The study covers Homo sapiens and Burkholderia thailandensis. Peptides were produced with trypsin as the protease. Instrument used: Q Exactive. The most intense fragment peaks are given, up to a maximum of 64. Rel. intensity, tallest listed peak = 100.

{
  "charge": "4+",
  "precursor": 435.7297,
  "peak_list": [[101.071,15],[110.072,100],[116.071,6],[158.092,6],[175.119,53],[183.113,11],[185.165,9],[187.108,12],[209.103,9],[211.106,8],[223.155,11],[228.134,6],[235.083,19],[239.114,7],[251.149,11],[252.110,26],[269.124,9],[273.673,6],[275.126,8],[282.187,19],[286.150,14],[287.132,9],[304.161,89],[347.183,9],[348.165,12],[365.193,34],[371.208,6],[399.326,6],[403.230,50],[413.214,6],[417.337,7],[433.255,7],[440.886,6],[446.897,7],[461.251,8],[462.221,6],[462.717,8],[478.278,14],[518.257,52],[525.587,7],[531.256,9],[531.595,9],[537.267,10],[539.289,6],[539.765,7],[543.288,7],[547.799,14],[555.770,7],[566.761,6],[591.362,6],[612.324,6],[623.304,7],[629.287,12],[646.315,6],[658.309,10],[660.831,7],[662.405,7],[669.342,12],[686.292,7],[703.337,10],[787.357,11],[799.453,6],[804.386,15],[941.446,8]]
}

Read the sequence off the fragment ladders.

Charge 4+ and m/z 435.7297 put the neutral mass of the precursor at 1738.890 Da.

Start at 19.018 (water plus a proton) and follow the y series from the C-terminus:
y1 175.119: +156.101 = R
y2 304.161: +129.042 = E
y3 403.230: +99.069 = V
y4 518.257: +115.027 = D
y5 646.315: +128.058 = Q
y6 703.337: +57.022 = G
y7 804.386: +101.049 = T
y8 941.446: +137.060 = H
From the final y ion to the full peptide (MH+): 798.45 = a stretch of undetermined residues

b ladder from the N-terminus, baseline proton = 1.007:
b2 228.134: +227.127 = a gap consistent with A + R, or L/I + N, or Q + V
b3 365.193: +137.059 = H
b4 478.278: +113.085 = L/I
b5 591.362: +113.084 = L/I
b6 662.405: +71.043 = A
b7 799.453: +137.048 = H

Result: <gap 227.127>HLLAHHTGQDVER, incomplete where a mass is shown. Read L as L or I.

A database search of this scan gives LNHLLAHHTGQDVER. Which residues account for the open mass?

- LN: calculated 227.127, observed 227.127
Total: 1738.886 Da calculated, 1738.890 Da from the precursor.

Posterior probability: 0.99
Fragment assignments: 110.072 immonium H; 304.161 y2; 175.119 y1; 518.257 y4; 403.230 y3; 365.193 b3; 252.110 int NH; 804.386 y7; 101.071 immonium Q; 478.278 b4; 547.799 b10^2; 286.150 y2-H2O; 669.342 b12^2; 348.165 b3-NH3; 629.287 y5-NH3; 251.149 int HL; 787.357 y7-NH3; 223.155 int HL-CO; 703.337 y6; 287.132 y2-NH3; 209.103 int AH; 347.183 b3-H2O; 462.717 y8-NH3^2; 461.251 b4-NH3; 941.446 y8; 275.126 int HH; 211.106 b2-NH3; 662.405 b6; 623.304 y11-NH3^2; 239.114 int HT; 660.831 b12-NH3^2; 158.092 y1-NH3; 228.134 b2; 591.362 b5; 646.315 y5; 799.453 b7; 462.221 y8-H2O^2; 539.289 b10-NH3^2; 566.761 y10-NH3^2